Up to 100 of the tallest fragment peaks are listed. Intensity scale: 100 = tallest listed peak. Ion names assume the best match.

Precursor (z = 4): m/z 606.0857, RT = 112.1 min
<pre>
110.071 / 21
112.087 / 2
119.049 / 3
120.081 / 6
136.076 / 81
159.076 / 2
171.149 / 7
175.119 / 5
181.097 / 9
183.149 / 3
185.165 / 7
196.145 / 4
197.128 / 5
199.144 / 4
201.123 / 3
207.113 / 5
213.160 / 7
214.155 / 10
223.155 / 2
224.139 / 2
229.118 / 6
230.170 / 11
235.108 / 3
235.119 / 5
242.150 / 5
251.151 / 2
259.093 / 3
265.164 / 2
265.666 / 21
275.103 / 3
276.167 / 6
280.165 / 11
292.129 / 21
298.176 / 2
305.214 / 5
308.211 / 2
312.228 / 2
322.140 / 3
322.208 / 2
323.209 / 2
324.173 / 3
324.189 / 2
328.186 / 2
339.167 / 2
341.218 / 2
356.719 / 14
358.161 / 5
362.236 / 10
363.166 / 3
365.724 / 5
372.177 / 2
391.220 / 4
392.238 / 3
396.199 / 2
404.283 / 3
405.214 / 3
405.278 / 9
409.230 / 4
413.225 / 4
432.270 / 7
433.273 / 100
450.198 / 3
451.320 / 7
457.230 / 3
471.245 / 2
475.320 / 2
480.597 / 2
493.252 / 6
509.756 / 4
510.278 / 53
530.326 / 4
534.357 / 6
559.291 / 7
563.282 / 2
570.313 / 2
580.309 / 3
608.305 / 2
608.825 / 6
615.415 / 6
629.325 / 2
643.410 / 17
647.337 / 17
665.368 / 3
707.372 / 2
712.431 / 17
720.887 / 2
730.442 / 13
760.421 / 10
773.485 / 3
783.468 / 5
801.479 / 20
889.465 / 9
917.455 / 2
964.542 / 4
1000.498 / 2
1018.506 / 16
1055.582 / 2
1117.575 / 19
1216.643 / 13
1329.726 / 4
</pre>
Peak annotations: y2+ 276.167; y3+ 413.225; y4+ 510.278; y5+ 647.337; y5++ 324.173; y6+ 760.421; y7+ 889.465; y8+ 1018.506; y8++ 509.756; y9+ 1117.575; y9++ 559.291; y10+ 1216.643; y10++ 608.825; y11+ 1329.726; y11++ 665.368; b1+ 362.236; b2+ 433.273; b3+ 530.326; b4+ 643.410; b5+ 730.442; b6+ 801.479; b7+ 964.542; y3-NH3+ 396.199; y4-NH3+ 493.252; y5-H2O+ 629.325; y8-H2O+ 1000.498; y12-NH3++ 720.887; b5-H2O+ 712.431; b6-H2O+ 783.468; a2+ 405.278; a4+ 615.415; a6+ 773.485; internal SA 159.076; internal VV-CO 171.149; internal IV-CO 185.165; internal VV 199.144; internal IS 201.123; internal AY-CO 207.113; internal IV 213.160; internal QI-CO 214.155; internal LH-CO 223.155; internal VE 229.118; internal AY 235.108; internal HP 235.119; internal QI 242.150; internal LH 251.151; internal EE 259.093; internal PIS-H2O 280.165; internal YQ 292.129; internal PIS 298.176; internal IVV 312.228; internal SAY 322.140; internal VVE 328.186; internal QIV 341.218; internal VEE 358.161; internal AYQ 363.166; internal EEL 372.177; internal PHR 391.220; internal YQI 405.214; internal SAYQ 450.198; internal VVEE 457.230; internal VEEL 471.245; immonium H 110.071; immonium R-NH3 112.087; immonium Y 136.076; whole tag 305.214
Peptide: [+304.2071]-GAPISAYQIVVEELHPHRT 0.99
PTMs: a TMTpro tag on the N-terminus; Theoretical neutral mass: 2420.3137 Da; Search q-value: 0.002; Residues whose order the peaks leave open: R18-T19

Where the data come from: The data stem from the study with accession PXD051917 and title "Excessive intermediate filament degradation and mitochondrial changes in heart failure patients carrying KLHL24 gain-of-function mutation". The sample derives from Homo sapiens. The peptides come from proteins digested with trypsin. Acquired on Orbitrap Exploris 480 with HCD.